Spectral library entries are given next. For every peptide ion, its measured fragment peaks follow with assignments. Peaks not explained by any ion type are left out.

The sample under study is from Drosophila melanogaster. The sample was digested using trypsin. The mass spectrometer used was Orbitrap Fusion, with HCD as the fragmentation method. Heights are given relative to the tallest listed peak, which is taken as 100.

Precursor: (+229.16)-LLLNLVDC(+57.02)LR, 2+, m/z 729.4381
133.043 18 Imm-C(cam)
175.119 83 y1
230.169 100 tag ion
315.259 36 a1
341.218 24 int LLN
343.254 71 b1
448.234 69 y3
456.339 64 b2
569.422 19 b3
683.466 54 b4
796.549 32 b5
889.458 42 y7
1002.544 32 y8
1115.625 39 y9
Reliability: 0.99

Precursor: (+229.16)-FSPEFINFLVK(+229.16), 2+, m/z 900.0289
120.081 34 Imm-F
185.092 11 int SP
200.139 8 int IN-CO
227.103 10 int PE
228.134 6 int IN
230.170 100 tag ion
262.118 11 int NF
314.134 5 int SPE
349.244 16 a1
374.170 11 int PEF
375.202 12 int FIN
376.275 42 y1
377.238 40 b1
436.275 16 a2
464.270 36 b2
475.344 20 y2
588.428 15 y3
662.370 5 a4
690.366 31 b4
735.495 13 y4
809.441 15 a5
837.434 33 b5
849.535 23 y5
922.526 7 a6
950.519 13 b6
962.625 13 y6
1064.564 25 b7
1109.690 9 y7
1211.633 20 b8
1324.714 14 b9
1335.785 15 y9
Reliability: 0.99

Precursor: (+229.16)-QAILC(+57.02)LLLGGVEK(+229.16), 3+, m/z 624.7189
133.043 43 Imm-C(cam)
230.169 45 tag ion
376.275 23 y1
505.318 45 y2
542.349 58 b3
655.433 49 b4
661.410 33 y4
718.427 53 y5
815.467 100 b5
831.517 24 y6
928.548 33 b6
Reliability: 0.99

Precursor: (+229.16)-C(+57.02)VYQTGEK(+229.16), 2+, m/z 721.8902
230.170 100 tag ion
362.205 26 a1
376.275 45 y1
390.200 55 b1
461.274 17 a2
489.268 40 b2
562.340 22 y3
624.338 9 a3
652.331 29 b3
663.385 17 y4
774.415 11 y5-NH3
780.391 26 b4
791.446 16 y5
954.507 22 y6
1039.507 13 a7
1053.573 20 y7
1067.496 15 b7
Reliability: 0.99